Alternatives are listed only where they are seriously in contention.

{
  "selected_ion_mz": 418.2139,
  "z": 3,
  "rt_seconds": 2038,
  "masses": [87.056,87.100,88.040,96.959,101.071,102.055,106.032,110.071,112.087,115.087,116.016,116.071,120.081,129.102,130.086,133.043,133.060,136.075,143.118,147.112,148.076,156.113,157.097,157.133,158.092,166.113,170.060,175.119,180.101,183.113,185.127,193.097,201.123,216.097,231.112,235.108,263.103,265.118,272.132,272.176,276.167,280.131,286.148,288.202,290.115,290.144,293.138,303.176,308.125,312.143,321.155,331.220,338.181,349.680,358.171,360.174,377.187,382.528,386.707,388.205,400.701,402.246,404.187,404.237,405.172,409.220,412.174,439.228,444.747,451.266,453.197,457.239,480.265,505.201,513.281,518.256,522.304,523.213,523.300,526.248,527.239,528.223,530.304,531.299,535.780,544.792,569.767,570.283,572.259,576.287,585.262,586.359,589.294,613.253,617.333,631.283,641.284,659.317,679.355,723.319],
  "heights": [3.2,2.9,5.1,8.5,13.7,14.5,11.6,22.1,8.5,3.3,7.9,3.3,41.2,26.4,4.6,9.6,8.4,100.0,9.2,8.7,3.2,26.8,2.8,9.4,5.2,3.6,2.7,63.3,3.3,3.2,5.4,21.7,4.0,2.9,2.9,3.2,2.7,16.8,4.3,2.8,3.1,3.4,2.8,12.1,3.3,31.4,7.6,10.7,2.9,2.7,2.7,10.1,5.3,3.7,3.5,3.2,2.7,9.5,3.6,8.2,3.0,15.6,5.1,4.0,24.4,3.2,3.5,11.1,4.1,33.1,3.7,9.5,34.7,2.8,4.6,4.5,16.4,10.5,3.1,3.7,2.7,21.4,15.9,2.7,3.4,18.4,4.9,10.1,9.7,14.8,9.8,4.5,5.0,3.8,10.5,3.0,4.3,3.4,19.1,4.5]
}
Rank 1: (cam)-YSSQLSQVQR, moderate
Identified fragments: {"Q immonium": 101.07, "R-17 immonium": 112.09, "Y immonium": 136.08, "y1-17": 158.09, "y1": 175.12, "a1": 193.10, "a2": 280.13, "y2-17": 286.15, "b2-18": 290.12, "y2": 303.18, "b2": 308.13, "y3": 402.25, "internal-QLSQ": 457.24, "b4-18": 505.20, "y4-17": 513.28, "b4": 523.21, "y4": 530.30, "y5": 617.33, "b6": 723.32}

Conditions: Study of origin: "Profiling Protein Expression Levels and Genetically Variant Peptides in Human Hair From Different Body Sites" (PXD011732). Organism(s): Homo sapiens. Cleavage enzyme: trypsin. Instrument = Q Exactive; fragmentation = HCD.